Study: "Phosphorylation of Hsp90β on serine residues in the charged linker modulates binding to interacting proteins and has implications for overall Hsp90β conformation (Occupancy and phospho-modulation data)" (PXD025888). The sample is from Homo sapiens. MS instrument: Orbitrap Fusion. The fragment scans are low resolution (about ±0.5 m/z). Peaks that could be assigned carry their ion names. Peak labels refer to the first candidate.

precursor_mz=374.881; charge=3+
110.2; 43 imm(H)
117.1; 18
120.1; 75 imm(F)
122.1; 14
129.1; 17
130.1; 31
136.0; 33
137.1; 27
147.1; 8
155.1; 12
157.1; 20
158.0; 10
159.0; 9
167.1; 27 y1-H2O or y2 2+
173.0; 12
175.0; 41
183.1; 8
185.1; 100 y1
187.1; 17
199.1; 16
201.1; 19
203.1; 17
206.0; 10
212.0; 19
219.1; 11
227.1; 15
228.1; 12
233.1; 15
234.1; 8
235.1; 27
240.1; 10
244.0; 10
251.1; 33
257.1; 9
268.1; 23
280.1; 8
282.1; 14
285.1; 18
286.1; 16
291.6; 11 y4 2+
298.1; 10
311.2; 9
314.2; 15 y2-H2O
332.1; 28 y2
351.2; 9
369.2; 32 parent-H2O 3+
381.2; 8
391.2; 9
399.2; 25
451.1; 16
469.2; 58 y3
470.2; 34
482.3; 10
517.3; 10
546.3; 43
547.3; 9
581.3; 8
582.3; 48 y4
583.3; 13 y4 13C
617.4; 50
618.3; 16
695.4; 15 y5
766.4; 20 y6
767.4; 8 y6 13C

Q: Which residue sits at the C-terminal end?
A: Arginine (R).

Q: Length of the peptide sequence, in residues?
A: 9 amino acid residues.

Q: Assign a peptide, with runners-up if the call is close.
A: VQEAIIHFR[Label:13C(6)15N(4)]
Confidence in the match: 99%

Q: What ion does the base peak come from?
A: What appears at m/z 185.1 is y1, namely the last residue (R), charge 1+.